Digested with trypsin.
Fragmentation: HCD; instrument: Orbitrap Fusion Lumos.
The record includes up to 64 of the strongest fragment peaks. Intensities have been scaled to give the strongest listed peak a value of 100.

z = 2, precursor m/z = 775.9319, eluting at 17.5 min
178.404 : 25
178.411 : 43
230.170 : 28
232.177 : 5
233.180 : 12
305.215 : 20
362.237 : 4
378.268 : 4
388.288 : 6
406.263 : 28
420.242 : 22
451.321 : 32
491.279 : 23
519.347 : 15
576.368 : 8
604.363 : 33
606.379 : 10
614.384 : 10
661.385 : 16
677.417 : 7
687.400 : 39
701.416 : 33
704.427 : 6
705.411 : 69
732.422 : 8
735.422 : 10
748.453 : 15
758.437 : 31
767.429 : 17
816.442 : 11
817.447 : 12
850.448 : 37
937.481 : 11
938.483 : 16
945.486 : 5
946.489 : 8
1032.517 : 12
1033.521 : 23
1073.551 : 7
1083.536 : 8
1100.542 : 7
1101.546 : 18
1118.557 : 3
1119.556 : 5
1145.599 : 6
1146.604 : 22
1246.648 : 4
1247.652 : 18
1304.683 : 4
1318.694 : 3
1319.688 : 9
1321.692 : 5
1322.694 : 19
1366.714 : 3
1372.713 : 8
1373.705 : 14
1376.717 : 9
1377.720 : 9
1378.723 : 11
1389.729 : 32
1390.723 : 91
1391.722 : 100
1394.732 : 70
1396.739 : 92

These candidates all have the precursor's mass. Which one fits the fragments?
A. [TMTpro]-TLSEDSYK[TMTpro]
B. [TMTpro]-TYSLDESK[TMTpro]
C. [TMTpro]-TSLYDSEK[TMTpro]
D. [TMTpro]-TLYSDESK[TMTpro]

Best fit: A

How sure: 99%
Fragment annotation:
- 305.215: whole tag
- 378.268: a1
- 406.263: b1
- 451.321: y1
- 519.347: b2
- 606.379: b3
- 614.384: y2
- 701.416: y3
- 735.422: b4
- 816.442: y4
- 850.448: b5
- 937.481: b6
- 945.486: y5
- 1032.517: y6
- 1100.542: b7
- 1145.599: y7